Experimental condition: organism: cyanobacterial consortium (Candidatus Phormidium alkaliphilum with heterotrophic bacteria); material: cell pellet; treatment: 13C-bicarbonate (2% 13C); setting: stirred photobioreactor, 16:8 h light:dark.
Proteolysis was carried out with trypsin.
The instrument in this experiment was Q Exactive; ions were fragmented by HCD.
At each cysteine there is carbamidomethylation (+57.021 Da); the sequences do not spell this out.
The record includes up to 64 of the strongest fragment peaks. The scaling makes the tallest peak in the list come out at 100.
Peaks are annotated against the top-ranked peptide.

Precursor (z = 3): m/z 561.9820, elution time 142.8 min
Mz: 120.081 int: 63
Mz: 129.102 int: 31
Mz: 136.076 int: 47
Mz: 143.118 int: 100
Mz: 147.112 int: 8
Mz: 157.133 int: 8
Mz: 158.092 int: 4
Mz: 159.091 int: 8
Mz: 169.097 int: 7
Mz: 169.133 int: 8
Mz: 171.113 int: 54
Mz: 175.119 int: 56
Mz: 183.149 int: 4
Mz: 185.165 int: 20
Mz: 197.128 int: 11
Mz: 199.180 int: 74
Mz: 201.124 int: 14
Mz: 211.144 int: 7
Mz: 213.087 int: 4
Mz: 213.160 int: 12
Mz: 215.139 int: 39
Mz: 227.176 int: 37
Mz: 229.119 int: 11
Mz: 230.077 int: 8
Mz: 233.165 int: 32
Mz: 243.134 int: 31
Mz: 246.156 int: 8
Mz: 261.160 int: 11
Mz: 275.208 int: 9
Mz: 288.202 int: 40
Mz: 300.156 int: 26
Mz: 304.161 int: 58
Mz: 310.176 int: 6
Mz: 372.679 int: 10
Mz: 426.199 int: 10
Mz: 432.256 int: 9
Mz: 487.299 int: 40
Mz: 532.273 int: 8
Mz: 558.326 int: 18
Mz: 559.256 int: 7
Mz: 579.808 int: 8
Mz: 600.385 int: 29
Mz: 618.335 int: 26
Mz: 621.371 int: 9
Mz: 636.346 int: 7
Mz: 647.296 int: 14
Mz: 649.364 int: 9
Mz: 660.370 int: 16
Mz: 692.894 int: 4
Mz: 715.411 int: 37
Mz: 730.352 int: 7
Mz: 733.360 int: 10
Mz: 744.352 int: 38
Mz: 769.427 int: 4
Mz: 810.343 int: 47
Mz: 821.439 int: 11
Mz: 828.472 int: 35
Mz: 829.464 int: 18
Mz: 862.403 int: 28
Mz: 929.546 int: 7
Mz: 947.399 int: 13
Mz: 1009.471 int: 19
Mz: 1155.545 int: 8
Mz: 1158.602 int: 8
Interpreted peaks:
- y1 +R, 175.119
- y4 +PSK, 487.299
- y5 +I, 600.385
- y6 +D, 715.411
- y8 +TI, 929.546
- y10 +DN, 1158.602
- y10²⁺, 579.808
- y11²⁺ +L, 636.346
- y12²⁺ +I, 692.894
- b2 +GL, 171.113
- b3 +E, 300.156
- y1-NH3, 158.092
- a2, 143.118
Hits:
1) GLEILDNTIDIPSKR, probability 0.99
Modified residues: none; Formula: C73H126N20O25; Error: +2.3 ppm; Intensity explained: 28%; Cleavages seen: 9 of 14; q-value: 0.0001